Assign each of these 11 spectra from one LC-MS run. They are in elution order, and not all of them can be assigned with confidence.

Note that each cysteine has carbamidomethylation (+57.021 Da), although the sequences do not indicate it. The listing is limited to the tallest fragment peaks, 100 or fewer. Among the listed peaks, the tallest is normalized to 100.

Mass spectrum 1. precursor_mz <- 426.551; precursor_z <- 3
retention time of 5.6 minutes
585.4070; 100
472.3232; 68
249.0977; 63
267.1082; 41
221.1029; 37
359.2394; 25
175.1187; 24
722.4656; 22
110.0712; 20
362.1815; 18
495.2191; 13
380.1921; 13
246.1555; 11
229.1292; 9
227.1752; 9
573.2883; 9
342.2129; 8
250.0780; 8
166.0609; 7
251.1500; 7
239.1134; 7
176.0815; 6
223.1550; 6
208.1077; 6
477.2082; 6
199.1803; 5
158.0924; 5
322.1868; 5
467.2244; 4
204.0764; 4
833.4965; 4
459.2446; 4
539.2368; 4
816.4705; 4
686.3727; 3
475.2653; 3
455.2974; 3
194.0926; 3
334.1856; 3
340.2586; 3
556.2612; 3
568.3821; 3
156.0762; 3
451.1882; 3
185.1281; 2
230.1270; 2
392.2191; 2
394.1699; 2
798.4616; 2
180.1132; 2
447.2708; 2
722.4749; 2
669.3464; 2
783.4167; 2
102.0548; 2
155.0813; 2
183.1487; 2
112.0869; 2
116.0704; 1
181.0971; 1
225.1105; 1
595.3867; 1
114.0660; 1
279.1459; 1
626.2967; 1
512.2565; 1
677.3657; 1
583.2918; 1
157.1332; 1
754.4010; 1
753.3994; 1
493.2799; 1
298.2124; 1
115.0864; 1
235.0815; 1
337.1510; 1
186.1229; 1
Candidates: none found
Measured neutral mass: 1276.631 Da

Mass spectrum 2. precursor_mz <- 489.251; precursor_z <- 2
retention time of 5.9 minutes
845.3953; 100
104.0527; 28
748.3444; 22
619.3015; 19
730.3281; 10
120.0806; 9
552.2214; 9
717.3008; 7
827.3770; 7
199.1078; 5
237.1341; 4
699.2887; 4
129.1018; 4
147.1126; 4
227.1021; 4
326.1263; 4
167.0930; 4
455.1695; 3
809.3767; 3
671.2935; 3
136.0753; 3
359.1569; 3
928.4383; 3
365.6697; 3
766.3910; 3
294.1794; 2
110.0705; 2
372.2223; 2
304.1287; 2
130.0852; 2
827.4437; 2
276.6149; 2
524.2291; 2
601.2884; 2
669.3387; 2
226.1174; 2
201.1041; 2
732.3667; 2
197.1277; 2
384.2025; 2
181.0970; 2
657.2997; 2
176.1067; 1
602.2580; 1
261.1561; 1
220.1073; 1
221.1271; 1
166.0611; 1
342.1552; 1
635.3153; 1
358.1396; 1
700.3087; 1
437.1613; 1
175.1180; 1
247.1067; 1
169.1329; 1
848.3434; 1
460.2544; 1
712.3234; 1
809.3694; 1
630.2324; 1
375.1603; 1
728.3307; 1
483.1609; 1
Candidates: no confident match
Measured neutral mass: 976.487 Da

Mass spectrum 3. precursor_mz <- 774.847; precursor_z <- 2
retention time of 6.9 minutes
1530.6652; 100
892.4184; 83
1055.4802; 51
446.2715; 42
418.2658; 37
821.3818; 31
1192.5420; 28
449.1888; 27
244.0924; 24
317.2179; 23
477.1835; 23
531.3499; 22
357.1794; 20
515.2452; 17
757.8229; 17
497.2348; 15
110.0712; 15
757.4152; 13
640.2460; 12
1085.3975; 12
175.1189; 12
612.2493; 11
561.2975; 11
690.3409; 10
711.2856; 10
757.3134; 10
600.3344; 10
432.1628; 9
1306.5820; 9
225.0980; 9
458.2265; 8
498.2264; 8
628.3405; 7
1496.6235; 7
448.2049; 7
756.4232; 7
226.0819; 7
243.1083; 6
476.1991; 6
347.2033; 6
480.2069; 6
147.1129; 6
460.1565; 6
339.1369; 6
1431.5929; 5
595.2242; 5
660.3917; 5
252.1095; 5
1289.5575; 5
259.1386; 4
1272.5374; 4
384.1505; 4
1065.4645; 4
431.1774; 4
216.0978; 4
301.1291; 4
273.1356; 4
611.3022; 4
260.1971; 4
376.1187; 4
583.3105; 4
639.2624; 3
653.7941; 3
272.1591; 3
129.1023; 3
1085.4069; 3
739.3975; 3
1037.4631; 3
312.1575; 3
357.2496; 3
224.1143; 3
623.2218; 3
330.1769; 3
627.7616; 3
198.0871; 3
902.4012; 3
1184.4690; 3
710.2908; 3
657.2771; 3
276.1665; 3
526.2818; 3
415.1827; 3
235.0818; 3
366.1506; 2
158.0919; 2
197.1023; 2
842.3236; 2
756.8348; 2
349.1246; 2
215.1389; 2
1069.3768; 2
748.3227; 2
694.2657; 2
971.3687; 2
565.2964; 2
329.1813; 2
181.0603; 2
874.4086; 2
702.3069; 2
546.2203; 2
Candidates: not identified
Measured neutral mass: 1547.679 Da

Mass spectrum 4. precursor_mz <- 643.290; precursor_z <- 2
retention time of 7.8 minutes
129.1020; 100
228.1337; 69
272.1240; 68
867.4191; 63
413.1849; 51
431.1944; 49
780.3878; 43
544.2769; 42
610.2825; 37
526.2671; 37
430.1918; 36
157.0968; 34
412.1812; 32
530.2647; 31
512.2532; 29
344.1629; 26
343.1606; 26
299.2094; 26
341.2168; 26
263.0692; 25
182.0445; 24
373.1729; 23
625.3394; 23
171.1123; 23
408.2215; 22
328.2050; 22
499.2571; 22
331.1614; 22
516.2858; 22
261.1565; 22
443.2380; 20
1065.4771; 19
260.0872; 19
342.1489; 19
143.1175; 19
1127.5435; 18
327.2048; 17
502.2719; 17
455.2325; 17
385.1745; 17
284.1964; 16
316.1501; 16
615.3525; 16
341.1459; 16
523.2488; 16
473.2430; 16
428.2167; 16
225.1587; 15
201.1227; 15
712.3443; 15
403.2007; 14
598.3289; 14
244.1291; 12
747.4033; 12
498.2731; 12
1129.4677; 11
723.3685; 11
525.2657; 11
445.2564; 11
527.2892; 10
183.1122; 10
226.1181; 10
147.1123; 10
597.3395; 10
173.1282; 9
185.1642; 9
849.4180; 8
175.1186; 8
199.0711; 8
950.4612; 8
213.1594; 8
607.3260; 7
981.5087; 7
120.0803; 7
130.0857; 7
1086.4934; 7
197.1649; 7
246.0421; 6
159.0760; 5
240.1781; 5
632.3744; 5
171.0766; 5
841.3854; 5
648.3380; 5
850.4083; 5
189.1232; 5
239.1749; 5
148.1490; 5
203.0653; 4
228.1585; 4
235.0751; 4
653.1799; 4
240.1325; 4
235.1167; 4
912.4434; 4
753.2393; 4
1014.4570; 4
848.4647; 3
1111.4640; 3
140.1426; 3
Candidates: not identified
Measured neutral mass: 1284.565 Da

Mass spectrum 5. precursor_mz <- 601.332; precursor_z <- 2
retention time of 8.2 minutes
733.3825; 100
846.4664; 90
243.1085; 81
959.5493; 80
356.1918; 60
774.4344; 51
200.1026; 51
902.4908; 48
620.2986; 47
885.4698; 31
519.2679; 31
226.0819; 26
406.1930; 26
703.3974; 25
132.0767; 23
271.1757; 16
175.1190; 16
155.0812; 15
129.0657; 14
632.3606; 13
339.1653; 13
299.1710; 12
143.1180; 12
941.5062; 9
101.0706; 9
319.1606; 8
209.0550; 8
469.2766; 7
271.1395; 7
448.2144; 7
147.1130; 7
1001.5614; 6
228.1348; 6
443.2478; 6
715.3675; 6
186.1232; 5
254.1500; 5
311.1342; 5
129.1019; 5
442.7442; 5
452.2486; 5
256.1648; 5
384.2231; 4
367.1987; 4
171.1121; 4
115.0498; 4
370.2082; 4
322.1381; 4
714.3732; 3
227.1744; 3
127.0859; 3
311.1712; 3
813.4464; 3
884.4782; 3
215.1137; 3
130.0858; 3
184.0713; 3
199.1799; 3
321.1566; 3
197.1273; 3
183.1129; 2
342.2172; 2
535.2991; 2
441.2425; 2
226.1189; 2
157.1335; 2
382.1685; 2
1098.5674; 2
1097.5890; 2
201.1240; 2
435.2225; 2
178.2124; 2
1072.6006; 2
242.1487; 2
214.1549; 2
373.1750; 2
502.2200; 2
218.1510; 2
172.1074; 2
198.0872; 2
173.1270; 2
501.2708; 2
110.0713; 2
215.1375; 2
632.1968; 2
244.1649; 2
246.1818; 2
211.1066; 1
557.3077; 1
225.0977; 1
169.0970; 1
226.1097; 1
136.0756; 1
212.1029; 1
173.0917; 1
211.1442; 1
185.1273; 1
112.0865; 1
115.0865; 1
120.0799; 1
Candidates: {"NQLILTASADR": "fairly high, 90%"}
Mods: none
Theoretical neutral mass: 1200.6463 Da
Measured neutral mass: 1200.649 Da
Residues the ladder does not order: N1-Q2, T6-A7, S8-D10
Peaks accounted for:
Q immonium: 101.0706
R-NH3 immonium: 112.0865
TA-H2O internal: 155.0812
TA internal: 173.0917
y1: 175.1190
LT-H2O internal: 197.1273
LI-CO internal: 199.1799
QL-CO internal: 214.1549
a2: 215.1137
LT internal: 215.1375
b2-H2O: 225.0977
b2-NH3: 226.0819
LI internal: 227.1744
QL internal: 242.1487
b2: 243.1085
b3-NH3: 339.1653
b3: 356.1918
y7^2+: 367.1987
y4: 448.2144
b4-NH3: 452.2486
b4: 469.2766
y5-NH3: 502.2200
y10-H2O^2+: 535.2991
y6: 620.2986
y7-H2O: 715.3675
y7: 733.3825
y8: 846.4664
y9: 959.5493

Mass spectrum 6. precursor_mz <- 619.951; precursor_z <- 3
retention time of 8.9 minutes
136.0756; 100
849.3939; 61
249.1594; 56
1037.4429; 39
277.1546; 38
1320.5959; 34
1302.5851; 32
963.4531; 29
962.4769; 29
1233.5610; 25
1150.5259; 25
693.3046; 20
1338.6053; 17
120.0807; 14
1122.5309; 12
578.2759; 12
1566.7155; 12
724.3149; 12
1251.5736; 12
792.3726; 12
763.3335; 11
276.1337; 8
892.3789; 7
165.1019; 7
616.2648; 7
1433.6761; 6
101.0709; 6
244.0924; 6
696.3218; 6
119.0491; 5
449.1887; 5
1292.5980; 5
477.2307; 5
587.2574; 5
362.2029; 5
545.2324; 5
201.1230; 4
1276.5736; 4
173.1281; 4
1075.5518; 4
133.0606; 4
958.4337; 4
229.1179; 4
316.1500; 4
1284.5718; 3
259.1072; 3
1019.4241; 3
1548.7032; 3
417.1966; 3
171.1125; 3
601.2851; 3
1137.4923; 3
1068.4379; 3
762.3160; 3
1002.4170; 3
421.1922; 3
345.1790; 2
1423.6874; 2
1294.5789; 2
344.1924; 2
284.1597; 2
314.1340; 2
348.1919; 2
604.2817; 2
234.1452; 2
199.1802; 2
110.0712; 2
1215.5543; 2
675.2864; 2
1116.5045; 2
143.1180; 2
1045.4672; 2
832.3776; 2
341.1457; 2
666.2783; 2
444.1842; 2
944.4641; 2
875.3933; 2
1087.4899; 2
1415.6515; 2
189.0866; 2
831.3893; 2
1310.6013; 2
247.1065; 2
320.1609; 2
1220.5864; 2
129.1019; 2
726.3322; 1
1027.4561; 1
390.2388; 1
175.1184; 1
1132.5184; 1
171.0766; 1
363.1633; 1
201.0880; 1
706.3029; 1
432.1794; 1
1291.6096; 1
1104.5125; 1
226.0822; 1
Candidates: none found
Measured neutral mass: 1856.831 Da

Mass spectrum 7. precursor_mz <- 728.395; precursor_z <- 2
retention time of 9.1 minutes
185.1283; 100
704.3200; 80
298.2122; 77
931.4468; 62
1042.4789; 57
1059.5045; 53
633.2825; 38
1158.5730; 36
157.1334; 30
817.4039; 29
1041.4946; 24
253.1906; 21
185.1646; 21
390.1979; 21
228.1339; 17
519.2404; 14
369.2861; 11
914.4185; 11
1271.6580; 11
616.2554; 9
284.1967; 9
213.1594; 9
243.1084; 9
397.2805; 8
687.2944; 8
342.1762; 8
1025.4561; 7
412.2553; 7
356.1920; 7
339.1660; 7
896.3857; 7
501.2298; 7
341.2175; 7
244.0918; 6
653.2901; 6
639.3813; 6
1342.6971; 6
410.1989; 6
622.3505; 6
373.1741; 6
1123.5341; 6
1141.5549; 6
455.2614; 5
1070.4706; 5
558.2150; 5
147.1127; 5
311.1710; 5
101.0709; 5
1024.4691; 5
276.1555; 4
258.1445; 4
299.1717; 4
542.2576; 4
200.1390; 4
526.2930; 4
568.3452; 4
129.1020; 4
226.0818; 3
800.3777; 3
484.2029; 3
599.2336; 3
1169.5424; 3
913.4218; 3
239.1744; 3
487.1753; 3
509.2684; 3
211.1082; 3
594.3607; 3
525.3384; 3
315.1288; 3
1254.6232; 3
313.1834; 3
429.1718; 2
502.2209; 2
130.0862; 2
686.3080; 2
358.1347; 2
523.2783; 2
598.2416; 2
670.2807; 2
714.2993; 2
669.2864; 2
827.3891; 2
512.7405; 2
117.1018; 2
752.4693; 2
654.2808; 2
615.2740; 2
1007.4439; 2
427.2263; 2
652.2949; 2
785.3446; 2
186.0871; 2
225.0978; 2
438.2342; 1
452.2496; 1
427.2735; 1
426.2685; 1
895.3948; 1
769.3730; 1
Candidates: no peptide assigned
Measured neutral mass: 1454.775 Da

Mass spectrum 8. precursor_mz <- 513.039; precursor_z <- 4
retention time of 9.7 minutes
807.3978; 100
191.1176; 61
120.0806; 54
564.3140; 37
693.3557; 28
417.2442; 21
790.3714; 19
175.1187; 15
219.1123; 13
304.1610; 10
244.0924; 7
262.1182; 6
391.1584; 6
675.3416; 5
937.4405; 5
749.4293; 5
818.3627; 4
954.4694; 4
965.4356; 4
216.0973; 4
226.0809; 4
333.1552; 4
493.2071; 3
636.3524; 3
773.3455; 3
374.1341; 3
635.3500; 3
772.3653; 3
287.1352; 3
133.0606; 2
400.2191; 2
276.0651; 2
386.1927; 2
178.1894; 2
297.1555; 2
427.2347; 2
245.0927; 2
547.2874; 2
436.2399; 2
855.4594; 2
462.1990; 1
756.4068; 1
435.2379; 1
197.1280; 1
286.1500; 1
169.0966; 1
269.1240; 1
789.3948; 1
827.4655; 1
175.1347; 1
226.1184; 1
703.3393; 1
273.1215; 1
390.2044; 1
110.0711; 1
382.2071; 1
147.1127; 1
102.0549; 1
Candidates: no peptide assigned
Measured neutral mass: 2048.127 Da

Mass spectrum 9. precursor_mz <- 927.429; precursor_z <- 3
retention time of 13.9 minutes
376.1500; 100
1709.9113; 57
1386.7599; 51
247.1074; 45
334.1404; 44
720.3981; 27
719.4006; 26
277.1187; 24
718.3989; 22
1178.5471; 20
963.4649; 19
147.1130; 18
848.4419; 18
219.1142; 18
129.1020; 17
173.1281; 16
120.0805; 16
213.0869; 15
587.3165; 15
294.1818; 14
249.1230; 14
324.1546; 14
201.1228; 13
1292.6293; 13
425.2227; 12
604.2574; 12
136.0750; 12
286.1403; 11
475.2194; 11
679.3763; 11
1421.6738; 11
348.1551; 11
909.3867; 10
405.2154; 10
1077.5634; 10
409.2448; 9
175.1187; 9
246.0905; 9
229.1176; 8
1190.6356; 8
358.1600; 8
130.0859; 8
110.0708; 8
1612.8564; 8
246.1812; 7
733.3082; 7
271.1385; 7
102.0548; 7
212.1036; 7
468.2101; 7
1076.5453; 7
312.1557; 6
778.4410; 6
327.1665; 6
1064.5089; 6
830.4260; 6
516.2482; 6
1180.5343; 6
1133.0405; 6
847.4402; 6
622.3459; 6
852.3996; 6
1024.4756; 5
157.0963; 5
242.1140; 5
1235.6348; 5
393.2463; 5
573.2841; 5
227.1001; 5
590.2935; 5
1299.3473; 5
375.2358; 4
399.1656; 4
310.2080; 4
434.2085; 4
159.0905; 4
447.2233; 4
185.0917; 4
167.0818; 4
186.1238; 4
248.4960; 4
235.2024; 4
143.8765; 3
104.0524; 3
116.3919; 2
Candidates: none found
Measured neutral mass: 2779.265 Da

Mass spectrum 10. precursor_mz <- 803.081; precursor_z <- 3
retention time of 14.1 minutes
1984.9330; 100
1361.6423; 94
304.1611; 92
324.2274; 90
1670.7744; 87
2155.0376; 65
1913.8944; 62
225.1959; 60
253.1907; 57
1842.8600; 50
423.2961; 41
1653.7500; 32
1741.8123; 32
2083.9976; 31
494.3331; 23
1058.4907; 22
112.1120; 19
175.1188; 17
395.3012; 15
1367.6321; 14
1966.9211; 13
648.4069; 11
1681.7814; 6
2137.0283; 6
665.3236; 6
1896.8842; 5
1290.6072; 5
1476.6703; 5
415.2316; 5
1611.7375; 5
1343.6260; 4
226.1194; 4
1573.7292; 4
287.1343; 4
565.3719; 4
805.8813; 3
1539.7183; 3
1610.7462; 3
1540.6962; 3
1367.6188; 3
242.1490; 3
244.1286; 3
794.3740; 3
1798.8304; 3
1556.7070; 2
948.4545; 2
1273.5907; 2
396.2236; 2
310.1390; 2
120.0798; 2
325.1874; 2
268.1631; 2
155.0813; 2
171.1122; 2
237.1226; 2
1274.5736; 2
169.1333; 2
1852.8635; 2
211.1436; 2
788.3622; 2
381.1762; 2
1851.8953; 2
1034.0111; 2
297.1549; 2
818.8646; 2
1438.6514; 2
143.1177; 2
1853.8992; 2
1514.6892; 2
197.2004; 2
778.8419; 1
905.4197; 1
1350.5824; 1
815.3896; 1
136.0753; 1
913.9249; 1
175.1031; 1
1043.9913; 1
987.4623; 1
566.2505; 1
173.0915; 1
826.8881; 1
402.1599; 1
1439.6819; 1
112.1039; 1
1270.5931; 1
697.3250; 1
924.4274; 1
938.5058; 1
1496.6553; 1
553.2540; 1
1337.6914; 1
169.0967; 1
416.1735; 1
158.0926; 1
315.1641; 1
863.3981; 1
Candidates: unidentified
Measured neutral mass: 2406.221 Da

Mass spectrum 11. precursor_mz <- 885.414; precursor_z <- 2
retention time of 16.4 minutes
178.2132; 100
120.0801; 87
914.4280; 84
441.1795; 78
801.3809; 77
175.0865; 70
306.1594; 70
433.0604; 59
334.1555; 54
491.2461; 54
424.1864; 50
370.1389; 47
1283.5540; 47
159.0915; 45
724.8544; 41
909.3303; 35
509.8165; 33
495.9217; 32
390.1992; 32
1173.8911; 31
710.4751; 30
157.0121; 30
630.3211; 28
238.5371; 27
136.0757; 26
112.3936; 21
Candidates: no confident match
Measured neutral mass: 1768.813 Da

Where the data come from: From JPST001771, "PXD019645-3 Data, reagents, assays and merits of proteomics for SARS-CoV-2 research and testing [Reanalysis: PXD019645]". Sample details: material: cells. Digestion was done with trypsin. MS/MS acquired on Orbitrap Fusion Lumos.